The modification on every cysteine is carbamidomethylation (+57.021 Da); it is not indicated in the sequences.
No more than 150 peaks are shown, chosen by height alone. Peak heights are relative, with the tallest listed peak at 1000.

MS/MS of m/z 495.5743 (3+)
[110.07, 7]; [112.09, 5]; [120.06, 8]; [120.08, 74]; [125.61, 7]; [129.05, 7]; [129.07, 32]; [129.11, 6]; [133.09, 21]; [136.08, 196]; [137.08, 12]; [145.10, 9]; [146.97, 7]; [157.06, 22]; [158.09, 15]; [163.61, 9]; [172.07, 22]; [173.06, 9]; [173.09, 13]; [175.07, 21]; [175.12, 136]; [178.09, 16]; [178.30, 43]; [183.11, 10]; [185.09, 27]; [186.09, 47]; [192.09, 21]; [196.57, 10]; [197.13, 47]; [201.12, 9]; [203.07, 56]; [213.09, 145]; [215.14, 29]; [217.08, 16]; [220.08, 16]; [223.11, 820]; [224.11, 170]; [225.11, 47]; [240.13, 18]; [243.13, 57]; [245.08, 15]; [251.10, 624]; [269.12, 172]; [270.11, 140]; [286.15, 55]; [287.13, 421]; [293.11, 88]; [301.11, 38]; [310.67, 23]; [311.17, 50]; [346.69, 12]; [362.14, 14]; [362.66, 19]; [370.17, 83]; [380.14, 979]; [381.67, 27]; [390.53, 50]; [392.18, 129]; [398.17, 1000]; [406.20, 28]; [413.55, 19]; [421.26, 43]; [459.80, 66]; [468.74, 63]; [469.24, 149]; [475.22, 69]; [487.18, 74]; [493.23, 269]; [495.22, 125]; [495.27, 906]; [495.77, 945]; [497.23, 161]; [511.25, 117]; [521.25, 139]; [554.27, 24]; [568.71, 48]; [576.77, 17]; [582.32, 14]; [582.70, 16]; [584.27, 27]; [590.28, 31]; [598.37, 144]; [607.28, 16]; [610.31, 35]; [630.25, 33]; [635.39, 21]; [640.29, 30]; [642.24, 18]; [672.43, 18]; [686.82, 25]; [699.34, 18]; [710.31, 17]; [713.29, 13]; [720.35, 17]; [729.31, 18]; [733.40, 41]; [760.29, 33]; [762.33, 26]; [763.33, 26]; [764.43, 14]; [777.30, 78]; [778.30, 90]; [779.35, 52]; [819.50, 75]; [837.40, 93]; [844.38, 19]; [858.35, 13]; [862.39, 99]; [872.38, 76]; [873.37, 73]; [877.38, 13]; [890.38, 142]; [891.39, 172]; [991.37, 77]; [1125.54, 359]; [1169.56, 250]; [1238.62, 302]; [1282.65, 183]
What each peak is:
175.12  y1 +R
521.25  y5
733.40  y7 +LV
1169.56  y11
390.53  y11^3+
1282.65  y12 +I
699.34  y13^2+ +D
203.07  b2 +SD
158.09  y1-NH3
576.77  y11-NH3^2+
175.07  a2
112.09  imm R-NH3
129.11  imm R
Suggested sequence: SDIGEVILVGGMTR plus a calcium ion in place of two protons (+37.947 Da), site not determined [doubtful]

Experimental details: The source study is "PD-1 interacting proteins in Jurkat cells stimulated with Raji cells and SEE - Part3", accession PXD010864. Organism: Homo sapiens. Recorded for this sample: strain: Jurkat T cells with Raji B cells; material: cell lysate; extract: Strep-Tactin affinity purification of PD-1 complexes. Peptides were produced with trypsin as the protease. Which instrument? Orbitrap Fusion Lumos. The software merged each recognised isotope cluster into one peak at charge 1.